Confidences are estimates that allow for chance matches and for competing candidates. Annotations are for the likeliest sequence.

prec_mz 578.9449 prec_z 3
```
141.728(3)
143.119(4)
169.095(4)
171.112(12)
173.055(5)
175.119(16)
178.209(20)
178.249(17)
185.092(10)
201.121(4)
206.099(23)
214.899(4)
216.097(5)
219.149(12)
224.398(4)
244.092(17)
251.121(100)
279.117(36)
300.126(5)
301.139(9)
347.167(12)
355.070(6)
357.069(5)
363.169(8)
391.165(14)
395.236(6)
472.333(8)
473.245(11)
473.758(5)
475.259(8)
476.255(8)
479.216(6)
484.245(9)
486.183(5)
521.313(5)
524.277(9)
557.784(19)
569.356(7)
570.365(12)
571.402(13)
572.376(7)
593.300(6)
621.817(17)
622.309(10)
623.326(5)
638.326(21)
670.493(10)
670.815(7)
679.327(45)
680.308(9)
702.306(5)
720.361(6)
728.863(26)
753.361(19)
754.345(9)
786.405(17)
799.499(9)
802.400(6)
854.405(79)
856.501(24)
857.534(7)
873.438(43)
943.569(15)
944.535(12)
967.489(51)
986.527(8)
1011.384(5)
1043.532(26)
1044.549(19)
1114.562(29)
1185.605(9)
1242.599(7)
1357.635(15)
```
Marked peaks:
251.121  a2
854.405  y7
967.489  y8
679.327  y12 2+
279.117  b2
1114.562  y9
728.863  y13 2+
638.326  y5
753.361  y6
557.784  y9 2+
621.817  y11 2+
244.092  int(N[Deamidated]GA)
175.119  y1
1357.635  y12
391.165  int(N[Deamidated]GAF)
347.167  y3
1185.605  y10
484.245  y8 2+
475.259  y4
1242.599  y11
670.815  y12-NH3 2+
593.300  y10 2+
802.400  y14 2+
173.055  int(N[Deamidated]G)
Top candidate: MFVN[Deamidated]GAFLTDYKGDR
ID confidence: confident, 98%
Chemical formula: C78H115N19O24S
Monoisotopic mass: 1733.8083 Da
Precursor error: +2.6 ppm
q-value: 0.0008
Measured neutral mass: 1733.813 Da
Residues whose order the peaks leave open: G13-D14

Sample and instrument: The sample was obtained from Pyropia haitanensis. Sample conditions: material: thalli; treatment: desiccation to 5% relative water content. Enzymatic digestion was performed using trypsin. Instrument and fragmentation method: Orbitrap Fusion Lumos, HCD.